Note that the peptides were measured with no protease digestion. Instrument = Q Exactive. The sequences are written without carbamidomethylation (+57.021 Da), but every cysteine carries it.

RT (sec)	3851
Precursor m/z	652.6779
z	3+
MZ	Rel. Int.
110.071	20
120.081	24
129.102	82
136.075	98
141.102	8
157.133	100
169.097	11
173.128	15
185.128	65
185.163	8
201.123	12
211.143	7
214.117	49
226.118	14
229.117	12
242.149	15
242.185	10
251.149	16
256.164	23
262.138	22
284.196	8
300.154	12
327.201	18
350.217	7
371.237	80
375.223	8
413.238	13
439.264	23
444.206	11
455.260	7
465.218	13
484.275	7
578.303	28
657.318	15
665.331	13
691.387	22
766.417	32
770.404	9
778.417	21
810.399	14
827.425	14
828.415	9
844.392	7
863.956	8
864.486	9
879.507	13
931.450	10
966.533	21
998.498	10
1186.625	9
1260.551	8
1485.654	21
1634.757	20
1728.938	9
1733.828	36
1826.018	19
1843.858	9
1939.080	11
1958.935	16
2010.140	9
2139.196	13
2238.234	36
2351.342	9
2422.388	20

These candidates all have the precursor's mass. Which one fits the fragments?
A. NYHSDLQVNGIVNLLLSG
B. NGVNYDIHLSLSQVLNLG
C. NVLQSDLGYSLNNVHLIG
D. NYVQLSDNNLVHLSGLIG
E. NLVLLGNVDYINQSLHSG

C, NVLQSDLGYSLNNVHLIG. Looking at matched b and y ions, we get 0 for A, 2 for B, 11 for C, 0 for D and 1 for E.

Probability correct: 99%
Annotated peaks:
439.264 → y_4
766.417 → y_7 +NNV
879.507 → y_8 +L
966.533 → y_9 +S
1186.625 → y_11 +GY
214.117 → b_2 +NV
327.201 → b_3 +L
455.260 → b_4 +Q
657.318 → b_6 +SD
770.404 → b_7 +L
827.425 → b_8 +G
284.196 → y_3-H2O
810.399 → b_8-NH3
350.217 → int. VHL
444.206 → int. LQSD
465.218 → int. NNVH
110.071 → imm. H
136.075 → imm. Y